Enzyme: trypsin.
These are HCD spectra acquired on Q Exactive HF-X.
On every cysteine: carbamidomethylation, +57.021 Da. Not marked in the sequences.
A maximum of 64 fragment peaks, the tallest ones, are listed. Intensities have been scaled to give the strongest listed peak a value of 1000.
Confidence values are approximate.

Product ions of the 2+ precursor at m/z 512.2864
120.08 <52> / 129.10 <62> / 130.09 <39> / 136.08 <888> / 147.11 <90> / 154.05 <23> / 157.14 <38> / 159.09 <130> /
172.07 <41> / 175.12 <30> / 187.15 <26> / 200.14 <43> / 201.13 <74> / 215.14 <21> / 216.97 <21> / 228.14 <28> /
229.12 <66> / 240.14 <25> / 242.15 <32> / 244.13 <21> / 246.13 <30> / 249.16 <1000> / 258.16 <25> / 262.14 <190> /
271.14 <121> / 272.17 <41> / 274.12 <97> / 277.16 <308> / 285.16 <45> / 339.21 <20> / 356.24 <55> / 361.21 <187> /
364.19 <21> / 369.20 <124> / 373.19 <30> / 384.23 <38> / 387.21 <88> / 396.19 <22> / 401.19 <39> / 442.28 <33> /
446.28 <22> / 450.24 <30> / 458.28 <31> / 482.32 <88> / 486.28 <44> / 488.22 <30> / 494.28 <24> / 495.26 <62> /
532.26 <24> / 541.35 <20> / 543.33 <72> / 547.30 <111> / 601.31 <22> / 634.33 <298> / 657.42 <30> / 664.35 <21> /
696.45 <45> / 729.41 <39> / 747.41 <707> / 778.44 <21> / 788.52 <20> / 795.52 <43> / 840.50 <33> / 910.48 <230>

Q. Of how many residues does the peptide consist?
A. It contains 8 residues.

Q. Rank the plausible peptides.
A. LYLSWVDK (almost certain, 99%)

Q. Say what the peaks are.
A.
a2 249.16
immonium Y 136.08
y6 747.41
b2 277.16
y5 634.33
y7 910.48
y2 262.14
y3 361.21
immonium W 159.09
int(LSW-H2O) 369.20
y4 547.30
int(SW) 274.12
y1 147.11
int(LSW) 387.21
int(LS) 201.13
y1-H2O 129.10
int(LSWV) 486.28
y1-NH3 130.09
int(WVD) 401.19
y6-H2O 729.41
int(SW-CO) 246.13
int(SWVD) 488.22
int(SWV) 373.19
y2-H2O 244.13
int(YLS) 364.19

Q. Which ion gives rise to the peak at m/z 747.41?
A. m/z 747.41: y6, the last 6 residues (LSWVDK), charge 1+.

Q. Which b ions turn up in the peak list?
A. b2.

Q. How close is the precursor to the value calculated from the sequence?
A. The theoretical value, m/z 512.2791, yields a relative error of +14.2 ppm.

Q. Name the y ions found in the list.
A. y1, y2, y3, y4, y5, y6 and y7.